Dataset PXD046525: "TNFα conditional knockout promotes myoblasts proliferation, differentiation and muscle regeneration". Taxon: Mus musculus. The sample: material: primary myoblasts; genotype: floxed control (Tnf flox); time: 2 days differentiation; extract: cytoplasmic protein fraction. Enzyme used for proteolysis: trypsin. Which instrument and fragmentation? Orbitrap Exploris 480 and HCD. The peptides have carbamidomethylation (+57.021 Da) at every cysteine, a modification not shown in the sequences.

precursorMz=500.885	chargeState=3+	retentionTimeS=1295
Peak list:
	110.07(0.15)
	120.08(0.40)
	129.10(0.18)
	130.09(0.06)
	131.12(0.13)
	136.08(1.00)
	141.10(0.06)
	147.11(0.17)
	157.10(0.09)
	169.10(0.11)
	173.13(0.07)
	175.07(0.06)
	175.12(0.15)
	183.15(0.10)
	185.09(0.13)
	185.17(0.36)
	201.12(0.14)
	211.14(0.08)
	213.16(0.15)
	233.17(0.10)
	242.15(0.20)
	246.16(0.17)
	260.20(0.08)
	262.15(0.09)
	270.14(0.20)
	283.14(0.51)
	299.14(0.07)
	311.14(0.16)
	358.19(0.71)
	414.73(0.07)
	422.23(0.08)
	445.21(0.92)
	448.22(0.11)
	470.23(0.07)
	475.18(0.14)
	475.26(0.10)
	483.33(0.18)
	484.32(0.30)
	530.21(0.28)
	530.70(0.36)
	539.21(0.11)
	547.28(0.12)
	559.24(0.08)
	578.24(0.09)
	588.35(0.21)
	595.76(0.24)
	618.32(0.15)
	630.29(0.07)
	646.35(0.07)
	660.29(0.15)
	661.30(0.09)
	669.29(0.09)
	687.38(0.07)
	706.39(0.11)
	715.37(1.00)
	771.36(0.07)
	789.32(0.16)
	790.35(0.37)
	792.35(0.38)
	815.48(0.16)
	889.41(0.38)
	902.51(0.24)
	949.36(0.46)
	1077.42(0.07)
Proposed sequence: YFLQCETCHSR 0.99
Modified residues: only the fixed ones
Formula: C63H93N19O20S2
Matched intensity: 34%
Backbone bonds with an ion: 9 of 10
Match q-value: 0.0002
From protein: Eukaryotic translation initiation factor 2 subunit 2 (Eif2s2, Q99L45)
Species: Mus musculus
Neutral mass: 1499.633 Da
Peptide ends: one end was not made by the enzyme
Fragment annotation:
y1 175.12
y2 262.15
y4 559.24
y5 660.29
y6 789.32
y7 949.36
y7++ 475.18
y8 1077.42
y8++ 539.21
y9++ 595.76
y10++ 669.29
b2 311.14
y8-H2O++ 530.21
y8-NH3++ 530.70
a2 283.14
imm. H 110.07
imm. F 120.08
imm. Y 136.08